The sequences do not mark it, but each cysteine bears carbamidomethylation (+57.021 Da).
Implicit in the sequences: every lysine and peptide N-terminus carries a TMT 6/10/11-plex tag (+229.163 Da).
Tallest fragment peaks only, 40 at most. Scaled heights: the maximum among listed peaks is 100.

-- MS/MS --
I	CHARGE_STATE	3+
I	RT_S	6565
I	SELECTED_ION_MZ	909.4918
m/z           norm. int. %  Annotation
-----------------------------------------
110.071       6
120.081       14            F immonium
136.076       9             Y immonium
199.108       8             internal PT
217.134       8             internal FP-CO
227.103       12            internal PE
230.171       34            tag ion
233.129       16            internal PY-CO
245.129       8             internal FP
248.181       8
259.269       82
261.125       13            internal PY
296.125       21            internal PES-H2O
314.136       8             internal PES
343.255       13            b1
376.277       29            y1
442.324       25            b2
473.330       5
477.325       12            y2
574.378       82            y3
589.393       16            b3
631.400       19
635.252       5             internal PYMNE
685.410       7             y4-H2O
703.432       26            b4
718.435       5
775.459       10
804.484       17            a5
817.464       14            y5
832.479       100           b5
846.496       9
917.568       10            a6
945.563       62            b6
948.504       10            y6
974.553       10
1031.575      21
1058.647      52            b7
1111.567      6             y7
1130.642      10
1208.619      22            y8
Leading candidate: LVFNEILPESFPYMNEPTK (confidence 0.99)
Mods: only the fixed ones | Monoisotopic mass: 2725.4443 Da | Precursor error: +3.4 ppm | Source protein: DNA-directed RNA polymerase subunit beta' (rpoC, P37871) | Position in protein: 565-583 | Order taken from the database: P8-F11, N15-E16

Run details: The origin of the sample is Bacillus subtilis PY79. The sample: strain: PY79; material: mature spores; extract: high pH reversed-phase peptide fraction; fraction: 6. The sample was digested using trypsin. Data were collected on Orbitrap Fusion.